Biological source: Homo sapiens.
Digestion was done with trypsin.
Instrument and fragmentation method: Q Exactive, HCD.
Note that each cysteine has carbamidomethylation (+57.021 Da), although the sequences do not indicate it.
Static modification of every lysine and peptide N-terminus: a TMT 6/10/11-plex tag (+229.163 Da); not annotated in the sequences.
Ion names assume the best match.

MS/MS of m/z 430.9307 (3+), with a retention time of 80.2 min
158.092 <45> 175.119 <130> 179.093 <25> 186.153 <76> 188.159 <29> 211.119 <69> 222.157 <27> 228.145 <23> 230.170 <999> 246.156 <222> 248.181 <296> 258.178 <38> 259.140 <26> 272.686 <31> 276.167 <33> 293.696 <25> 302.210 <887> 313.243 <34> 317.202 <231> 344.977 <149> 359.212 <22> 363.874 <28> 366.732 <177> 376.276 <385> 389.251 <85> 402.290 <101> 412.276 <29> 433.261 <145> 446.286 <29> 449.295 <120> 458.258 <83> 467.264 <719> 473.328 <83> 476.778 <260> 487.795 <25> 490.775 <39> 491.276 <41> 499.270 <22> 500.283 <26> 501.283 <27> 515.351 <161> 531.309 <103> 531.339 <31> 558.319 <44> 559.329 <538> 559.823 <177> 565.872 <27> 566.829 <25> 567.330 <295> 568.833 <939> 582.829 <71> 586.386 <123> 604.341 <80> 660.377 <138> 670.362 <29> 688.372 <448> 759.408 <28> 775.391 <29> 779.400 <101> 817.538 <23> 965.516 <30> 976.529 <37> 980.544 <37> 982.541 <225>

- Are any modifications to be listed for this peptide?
  The answer is no.

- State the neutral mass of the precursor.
  Multiplying (m/z − 1.00728) by 3 gives a neutral mass of 1289.770 Da.

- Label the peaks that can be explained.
  y1 (376.276) | y3 2+ (302.210) | y4 2+ (366.732) | y6 2+ (487.795) | b1 (317.202) | b3 (559.329) | b4 (688.372) | b5 (759.408) | b6 2+ (458.258) | y2-NH3 (515.351) | y2-NH3 2+ (258.178) | y3-NH3 (586.386) | y3-NH3 2+ (293.696) | b2-H2O (412.276) | b4-H2O (670.362) | a2 (402.290) | a3 (531.339) | a4 (660.377) | tag ion (230.170)

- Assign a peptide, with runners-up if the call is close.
  * SLEEARK	90%

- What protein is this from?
  Glutathione S-transferase A1 (GSTA1, P08263), residues 212 to 218 (shared; other genes: 1).

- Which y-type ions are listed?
  y1, y3, y4 and y6.